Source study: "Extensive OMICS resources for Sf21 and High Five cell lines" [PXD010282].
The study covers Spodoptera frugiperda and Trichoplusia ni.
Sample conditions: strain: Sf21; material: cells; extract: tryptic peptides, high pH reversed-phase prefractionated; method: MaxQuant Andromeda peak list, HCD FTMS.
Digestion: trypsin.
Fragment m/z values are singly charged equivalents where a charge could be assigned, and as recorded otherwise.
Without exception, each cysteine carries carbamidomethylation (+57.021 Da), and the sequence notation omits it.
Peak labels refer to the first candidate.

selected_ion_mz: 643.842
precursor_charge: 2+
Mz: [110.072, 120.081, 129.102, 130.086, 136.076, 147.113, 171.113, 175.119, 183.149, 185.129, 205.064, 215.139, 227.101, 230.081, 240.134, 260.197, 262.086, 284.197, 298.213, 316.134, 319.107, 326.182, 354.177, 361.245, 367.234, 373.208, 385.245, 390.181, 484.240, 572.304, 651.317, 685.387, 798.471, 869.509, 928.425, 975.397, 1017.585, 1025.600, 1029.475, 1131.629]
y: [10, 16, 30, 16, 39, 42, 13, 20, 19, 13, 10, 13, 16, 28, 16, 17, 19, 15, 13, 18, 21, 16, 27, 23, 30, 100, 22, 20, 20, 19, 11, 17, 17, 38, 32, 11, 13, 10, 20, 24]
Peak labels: 147.113 -> y1, 373.208 -> y3, 572.304 -> y5, 685.387 -> y6, 798.471 -> y7, 869.509 -> y8, 1025.600 -> y10, 262.086 -> b3, 319.107 -> b4, 129.102 -> y1-H2O, 130.086 -> y1-NH3, 484.240 -> y4-NH3, 354.177 -> b5-CH4SO, 284.197 -> internal VAL, 298.213 -> internal ALL
Leading candidate: GGM(ox)GVALLAQPEK
Certainty: near certain
Lower-ranked matches: none
Modified residues: oxidation on M3 | Chemical formula: C55H95N15O18S | Stretches of unproven order: G1-M3, A9-Q10, P11-E12